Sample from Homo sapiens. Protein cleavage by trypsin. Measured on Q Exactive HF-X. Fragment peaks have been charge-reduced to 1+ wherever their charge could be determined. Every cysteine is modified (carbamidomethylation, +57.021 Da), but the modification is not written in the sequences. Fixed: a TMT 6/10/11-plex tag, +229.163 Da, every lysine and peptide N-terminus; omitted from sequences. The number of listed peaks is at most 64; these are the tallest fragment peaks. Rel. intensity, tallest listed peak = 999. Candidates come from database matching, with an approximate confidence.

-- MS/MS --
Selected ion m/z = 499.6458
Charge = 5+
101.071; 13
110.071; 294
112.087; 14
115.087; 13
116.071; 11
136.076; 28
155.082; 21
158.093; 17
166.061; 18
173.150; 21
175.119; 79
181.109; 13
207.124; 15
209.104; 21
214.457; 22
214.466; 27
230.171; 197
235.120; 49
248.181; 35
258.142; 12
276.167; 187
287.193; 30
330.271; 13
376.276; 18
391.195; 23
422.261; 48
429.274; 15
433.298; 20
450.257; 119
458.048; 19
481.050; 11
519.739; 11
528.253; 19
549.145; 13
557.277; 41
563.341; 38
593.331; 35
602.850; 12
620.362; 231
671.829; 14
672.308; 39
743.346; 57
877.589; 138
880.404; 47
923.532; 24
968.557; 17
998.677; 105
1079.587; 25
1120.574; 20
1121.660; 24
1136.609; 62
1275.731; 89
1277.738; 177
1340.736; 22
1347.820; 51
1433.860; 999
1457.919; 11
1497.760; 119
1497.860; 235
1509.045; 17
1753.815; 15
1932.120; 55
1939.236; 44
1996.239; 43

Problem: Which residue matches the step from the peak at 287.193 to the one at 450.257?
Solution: The separation is 163.064, consistent with tyrosine (Y) at residue mass 163.063.

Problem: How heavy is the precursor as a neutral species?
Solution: M = (m/z − 1.00728) × 5 = 2493.193 Da.

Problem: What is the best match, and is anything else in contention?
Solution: GYLGPPHQGPPM(ox)HHASGHDTR, secure

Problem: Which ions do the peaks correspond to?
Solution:
y1: 175.119
y2: 276.167
y3: 391.195
y4: 528.253
y6: 672.308
y7: 743.346
y8: 880.404
b1: 287.193
b2: 450.257
b3: 563.341
b4: 620.362
b8: 1079.587
b9: 1136.609
y1-17: 158.093
a2: 422.261
imm Q: 101.071
imm H: 110.071
imm R-17: 112.087
imm Y: 136.076
cleaved tag: 230.171

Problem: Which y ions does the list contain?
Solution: y1, y2, y3, y4, y6, y7 and y8.

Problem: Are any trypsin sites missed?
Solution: No missed cleavages.